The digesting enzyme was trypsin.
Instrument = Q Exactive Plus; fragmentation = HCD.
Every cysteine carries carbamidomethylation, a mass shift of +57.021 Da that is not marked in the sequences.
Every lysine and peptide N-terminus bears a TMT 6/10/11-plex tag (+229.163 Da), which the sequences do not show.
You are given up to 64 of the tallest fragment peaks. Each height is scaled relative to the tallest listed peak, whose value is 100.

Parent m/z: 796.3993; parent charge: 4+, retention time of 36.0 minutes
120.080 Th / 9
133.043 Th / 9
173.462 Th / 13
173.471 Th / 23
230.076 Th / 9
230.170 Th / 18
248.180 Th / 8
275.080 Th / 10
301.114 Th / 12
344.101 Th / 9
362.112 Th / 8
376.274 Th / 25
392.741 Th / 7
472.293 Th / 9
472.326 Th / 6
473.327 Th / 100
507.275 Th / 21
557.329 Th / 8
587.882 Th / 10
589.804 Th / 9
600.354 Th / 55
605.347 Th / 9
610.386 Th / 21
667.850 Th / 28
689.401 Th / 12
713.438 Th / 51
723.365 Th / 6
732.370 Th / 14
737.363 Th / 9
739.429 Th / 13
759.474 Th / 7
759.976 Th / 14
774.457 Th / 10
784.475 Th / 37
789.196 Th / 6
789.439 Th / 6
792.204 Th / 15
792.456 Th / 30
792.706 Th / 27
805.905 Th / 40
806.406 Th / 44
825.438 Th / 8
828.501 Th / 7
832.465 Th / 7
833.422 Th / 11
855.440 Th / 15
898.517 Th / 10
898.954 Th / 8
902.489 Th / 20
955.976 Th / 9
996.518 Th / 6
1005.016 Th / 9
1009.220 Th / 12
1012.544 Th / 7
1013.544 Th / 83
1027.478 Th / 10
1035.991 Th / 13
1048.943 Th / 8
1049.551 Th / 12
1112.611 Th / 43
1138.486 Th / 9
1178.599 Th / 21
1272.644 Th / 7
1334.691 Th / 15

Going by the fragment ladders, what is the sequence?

The precursor m/z of 796.3993 at charge 4+ translates to a neutral mass of 3181.568 Da.

y series | from C-terminus | start H2O + H+ (19.018):
y1 376.274: +357.256 = K(+229.16)
y2 473.327: +97.053 = P
y3 610.386: +137.059 = H
y4 739.429: +129.043 = E
y5 902.489: +163.060 = Y
y6 1049.551: +147.062 = F
y7 1178.599: +129.048 = E
y? 1334.691: +156.092 = maybe R, or G + V; order not shown
Mass difference, last y ion to MH+: 1847.88 = an unresolved gap

b ions in order from the N-terminus, measured from a proton (1.007):
b2 472.293: +471.286 = maybe E + L/I, after taking off the terminal +229.16; order not shown
b3 600.354: +128.061 = Q
b4 713.438: +113.084 = L/I
b5 784.475: +71.037 = A
b6 898.517: +114.042 = N
b7 1013.544: +115.027 = D
b8 1112.611: +99.067 = V
b9 1272.644: +160.033 = C(+57.02)

b 1272.644 plus y 1334.691 differs from the neutral mass plus two protons by 576.25 = an unresolved gap

Putting the steps together: <gap 471.286>QLANDVC<gap 576.25><gap 156.092>EFYEHPK. This is not a full sequence. I and L are not distinguished.

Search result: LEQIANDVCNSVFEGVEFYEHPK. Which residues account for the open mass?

471.286 = [TMT6plex]-LE (calculated 471.290)
576.25 = NSVFE (calculated 576.254)
156.092 = GV (calculated 156.090)
Whole peptide: calculated 3181.580 Da, measured 3181.568.

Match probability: 99%
What each peak is:
m/z 120.080: imm(F)
m/z 133.043: imm(C(cam))
m/z 230.076: ND internal
m/z 230.170: tag ion
m/z 275.080: CN internal
m/z 301.114: AND internal
m/z 344.101: CNS-H2O internal
m/z 362.112: CNS internal
m/z 376.274: y1
m/z 472.293: b2
m/z 473.327: y2
m/z 589.804: y7^2
m/z 600.354: b3
m/z 610.386: y3
m/z 667.850: y9^2
m/z 713.438: b4
m/z 723.365: y10-H2O^2
m/z 732.370: y10^2
m/z 739.429: y4
m/z 784.475: b5
m/z 805.905: y11^2
m/z 806.406: y11^2 M+1
m/z 855.440: y12^2
m/z 898.517: b6
m/z 898.954: y13^2
m/z 902.489: y5
m/z 955.976: y14^2
m/z 996.518: b7-NH3
m/z 1013.544: b7
m/z 1027.478: y15-NH3^2
m/z 1035.991: y15^2
m/z 1049.551: y6
m/z 1112.611: b8
m/z 1178.599: y7
m/z 1272.644: b9
m/z 1334.691: y9